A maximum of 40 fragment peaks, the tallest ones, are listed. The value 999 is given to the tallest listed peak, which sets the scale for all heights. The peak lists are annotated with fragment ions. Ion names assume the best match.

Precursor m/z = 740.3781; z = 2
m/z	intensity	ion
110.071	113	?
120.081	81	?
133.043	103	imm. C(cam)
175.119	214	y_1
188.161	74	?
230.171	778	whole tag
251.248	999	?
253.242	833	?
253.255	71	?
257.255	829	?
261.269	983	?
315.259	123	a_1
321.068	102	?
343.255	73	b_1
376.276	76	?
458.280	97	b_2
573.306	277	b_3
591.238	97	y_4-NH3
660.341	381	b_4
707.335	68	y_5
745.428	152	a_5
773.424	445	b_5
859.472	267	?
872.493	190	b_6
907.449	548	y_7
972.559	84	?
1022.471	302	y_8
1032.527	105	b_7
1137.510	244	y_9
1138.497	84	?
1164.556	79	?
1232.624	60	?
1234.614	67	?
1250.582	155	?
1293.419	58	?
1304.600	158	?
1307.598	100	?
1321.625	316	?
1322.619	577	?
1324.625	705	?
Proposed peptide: [TMT6plex]-IDDSIVC[Carbamidomethyl]C[Carbamidomethyl]IR (0.99)
Modifications: a TMT 6/10/11-plex tag on the N-terminus, carbamidomethylation on C7 and carbamidomethylation on C8; Molecular formula: C58[13C]4H107N16[15N]O20S2; Monoisotopic mass: 1478.7424 Da; Mass error: -0.5 ppm; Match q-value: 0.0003; Precursor neutral mass: 1478.742 Da

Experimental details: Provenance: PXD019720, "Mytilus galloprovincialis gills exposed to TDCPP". Derived from Mytilus galloprovincialis. Sample conditions: run type: fraction series; material: gills; mixed conditions: control, solvent control (acetone) and TDCPP 10 µg/L at 7 and 28 days; extract: high pH reversed-phase peptide fraction; fraction: fraction 4. Enzymatic digestion was performed using trypsin. MS used: LTQ Orbitrap Elite.